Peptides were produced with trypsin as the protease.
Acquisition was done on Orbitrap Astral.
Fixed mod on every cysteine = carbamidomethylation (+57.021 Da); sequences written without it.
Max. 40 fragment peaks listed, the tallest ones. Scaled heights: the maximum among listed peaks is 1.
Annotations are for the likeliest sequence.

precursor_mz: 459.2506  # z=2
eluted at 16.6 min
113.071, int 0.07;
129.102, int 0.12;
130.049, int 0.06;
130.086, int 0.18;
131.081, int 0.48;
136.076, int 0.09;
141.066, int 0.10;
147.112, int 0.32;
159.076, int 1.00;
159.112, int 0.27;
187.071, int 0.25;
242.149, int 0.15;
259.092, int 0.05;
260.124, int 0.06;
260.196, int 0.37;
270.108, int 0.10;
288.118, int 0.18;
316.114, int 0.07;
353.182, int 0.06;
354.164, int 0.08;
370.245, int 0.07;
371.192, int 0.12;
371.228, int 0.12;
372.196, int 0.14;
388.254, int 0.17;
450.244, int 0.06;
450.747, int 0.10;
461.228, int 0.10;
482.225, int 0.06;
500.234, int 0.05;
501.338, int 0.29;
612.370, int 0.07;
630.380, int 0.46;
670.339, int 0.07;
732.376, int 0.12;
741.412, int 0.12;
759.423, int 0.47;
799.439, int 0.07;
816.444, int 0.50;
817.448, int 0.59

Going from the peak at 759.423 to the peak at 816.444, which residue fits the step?
A residue mass of 57.021, that of glycine (G), matches the observed gap of 57.021.

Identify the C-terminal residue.
Lysine (K)

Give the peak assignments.
ion	m/z
y1 +K	147.112
y2 +I	260.196
y3 +Q	388.254
y4 +L	501.338
y5 +E	630.380
y6 +E	759.423
y7 +G	816.444
b2 +TG	159.076
b3 +E	288.118
y1-H2O	129.102
y1-NH3	130.086
y3-H2O	370.245
y3-NH3	371.228
y5-H2O	612.370
y6-H2O	741.412
b2-H2O	141.066
b3-H2O	270.108
a2	131.081
a3	260.124
prec-H2O^2+	450.244
GE internal	187.071
LQ internal	242.149
EE internal	259.092
GEE internal	316.114
ELQ-H2O internal	353.182
ELQ internal	371.192
EELQ internal	500.234

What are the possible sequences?
  TGEELQIK, almost certain

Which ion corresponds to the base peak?
Peak m/z 159.076 -> b2: the first 2 residues (TG), charge 1+.

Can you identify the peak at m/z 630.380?
It is y5 at m/z 630.380: the last 5 residues (ELQIK), charge 1+.